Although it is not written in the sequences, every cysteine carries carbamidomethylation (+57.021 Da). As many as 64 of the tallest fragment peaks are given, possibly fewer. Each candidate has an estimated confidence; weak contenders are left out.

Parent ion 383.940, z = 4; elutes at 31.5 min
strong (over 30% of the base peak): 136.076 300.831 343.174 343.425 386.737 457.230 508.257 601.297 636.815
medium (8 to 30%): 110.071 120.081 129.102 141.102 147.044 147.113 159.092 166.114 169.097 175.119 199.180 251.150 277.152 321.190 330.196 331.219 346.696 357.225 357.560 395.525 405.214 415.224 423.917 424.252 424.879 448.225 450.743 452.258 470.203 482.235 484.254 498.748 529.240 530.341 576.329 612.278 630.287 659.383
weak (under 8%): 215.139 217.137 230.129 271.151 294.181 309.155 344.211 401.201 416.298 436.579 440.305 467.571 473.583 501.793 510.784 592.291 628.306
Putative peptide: YPAWDAHFVDRR
Confidence in the match: very high, 99%
Mods: none; Share of listed intensity explained: 62%; Bond coverage: 9 of 11; Observed mass: 1531.731 Da
Marked peaks: 136.076 [imm. Y], 343.174 [y11^4], 601.297 [y9^2], 636.815 [y10^2], 457.230 [y11^3], 508.257 [y8^2], 343.425 [y11^4+i], 300.831 [y7^3], 450.743 [y7^2], 120.081 [imm. F], 346.696 [y5^2], 141.102 [int PA-28], 175.119 [y1], 110.071 [imm. H], 424.879 [y10^3], 169.097 [int PA], 331.219 [y2], 277.152 [y6^3], 166.114 [y2^2], 415.224 [y6^2], 470.203 [int PAWD], 159.092 [imm. W], 592.291 [y9-18^2], 628.306 [y10-17^2], 401.201 [y9^3]

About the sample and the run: Recorded for this sample: run type: standard. Frag. method: HCD. No biological sample was used; the peptides were synthesised.